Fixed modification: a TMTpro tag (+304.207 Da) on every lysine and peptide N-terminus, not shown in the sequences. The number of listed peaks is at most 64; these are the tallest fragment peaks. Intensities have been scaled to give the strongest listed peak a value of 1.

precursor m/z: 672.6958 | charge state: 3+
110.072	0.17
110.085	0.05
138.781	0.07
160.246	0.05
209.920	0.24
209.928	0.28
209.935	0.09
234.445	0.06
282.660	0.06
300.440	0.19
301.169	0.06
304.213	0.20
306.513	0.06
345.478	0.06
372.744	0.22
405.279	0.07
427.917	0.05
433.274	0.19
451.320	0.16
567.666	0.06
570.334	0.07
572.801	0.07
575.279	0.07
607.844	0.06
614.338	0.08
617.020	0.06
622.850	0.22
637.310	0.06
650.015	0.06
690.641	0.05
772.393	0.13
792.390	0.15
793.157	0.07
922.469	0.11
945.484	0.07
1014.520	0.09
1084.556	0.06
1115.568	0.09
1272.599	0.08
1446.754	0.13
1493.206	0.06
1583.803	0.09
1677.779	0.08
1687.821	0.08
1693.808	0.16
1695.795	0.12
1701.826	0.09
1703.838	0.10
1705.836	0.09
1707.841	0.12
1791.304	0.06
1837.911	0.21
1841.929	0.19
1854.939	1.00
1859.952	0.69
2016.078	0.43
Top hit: QHSDLEEEHRK
Probability: 0.99
Modified residues: only the fixed ones; Formula: C73[13C]14H140N22[15N]4O28; Cleavages seen: 7 of 10; Taxon: Homo sapiens; Order not fixed by the main ion series: S3-D4, L5-E6
Fragment matches:
prec	2016.078
y3^2+	372.744
y7^2+	622.850
y2^2+	304.213
b1	433.274
immonium H	110.072
y1	451.320
y9	1446.754
b4	772.393
b6	1014.520
y10	1583.803
b8	1272.599
y7-17^2+	614.338
b2	570.334
a1	405.279

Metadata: Source organism: Homo sapiens. The protease here was trypsin. The instrument used was Q Exactive HF-X. Processing: isotope clusters collapsed and converted to charge 1; other peaks left as measured.